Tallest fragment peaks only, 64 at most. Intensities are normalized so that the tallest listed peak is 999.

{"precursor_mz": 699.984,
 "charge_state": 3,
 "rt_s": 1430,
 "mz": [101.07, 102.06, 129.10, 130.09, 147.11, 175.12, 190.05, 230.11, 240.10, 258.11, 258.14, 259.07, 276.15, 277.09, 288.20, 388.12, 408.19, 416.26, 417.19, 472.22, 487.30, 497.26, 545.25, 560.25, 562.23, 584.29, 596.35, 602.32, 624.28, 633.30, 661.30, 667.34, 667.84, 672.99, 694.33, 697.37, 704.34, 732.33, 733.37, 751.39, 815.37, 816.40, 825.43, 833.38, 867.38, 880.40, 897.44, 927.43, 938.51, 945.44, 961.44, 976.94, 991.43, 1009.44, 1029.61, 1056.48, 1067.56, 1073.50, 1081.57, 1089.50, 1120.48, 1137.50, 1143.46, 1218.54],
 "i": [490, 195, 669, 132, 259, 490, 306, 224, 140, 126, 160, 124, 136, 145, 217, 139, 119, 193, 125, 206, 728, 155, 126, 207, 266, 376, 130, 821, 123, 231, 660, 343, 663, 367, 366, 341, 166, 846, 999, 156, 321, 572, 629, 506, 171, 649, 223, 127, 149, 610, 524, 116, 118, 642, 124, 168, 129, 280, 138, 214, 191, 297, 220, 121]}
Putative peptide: EREM[+15.9949]VATQQEM[+15.9949]MDAQLR, 90%; alternatively EREM[+15.9949]VATQQEMM[+15.9949]DAQLR, 5%
Too few site-determining ions to place the modification firmly.
Theoretical neutral mass: 2096.9289 Da
Intensity explained: 67%
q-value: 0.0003
Organism: Homo sapiens
Neutral mass: 2096.930 Da
Order not fixed by the main ion series: E1-M4
Peak annotations for the first candidate: y1+ 175.12 | y2+ 288.20 | y3+ 416.26 | y4+ 487.30 | y5+ 602.32 | y6+ 733.37 | y7+ 880.40 | y8+ 1009.44 | y9+ 1137.50 | b4+ 562.23 | b5+ 661.30 | b6+ 732.33 | b7+ 833.38 | b7++ 417.19 | b8+ 961.44 | b9+ 1089.50 | b9++ 545.25 | b10+ 1218.54 | y7-CH4SO+ 816.40 | y8-CH4SO+ 945.44 | y8-H2O+ 991.43 | y9-CH4SO+ 1073.50 | y9-NH3+ 1120.48 | y9-H2O++ 560.25 | y10-H2O++ 624.28 | b7-H2O+ 815.37 | b7-H2O++ 408.19 | b8-CH4SO+ 897.44 | b8-H2O++ 472.22 | a1+ 102.06 | a5+ 633.30 | a6+ 704.34 | int. TQ 230.11 | int. QE-H2O 240.10 | int. QE 258.11 | int. EM[+15.9949]-H2O 259.07 | int. EM[+15.9949] 277.09 | Q immonium 101.07

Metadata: Organism(s): Homo sapiens. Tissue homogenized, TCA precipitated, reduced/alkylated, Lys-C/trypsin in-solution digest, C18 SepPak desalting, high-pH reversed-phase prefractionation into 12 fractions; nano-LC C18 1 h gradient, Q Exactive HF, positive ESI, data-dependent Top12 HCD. The sample: material: right atrium biopsy; clinical group: mitral valve regurgitation; fraction: 11. For digestion, trypsin was used. Fragmentation method: HCD.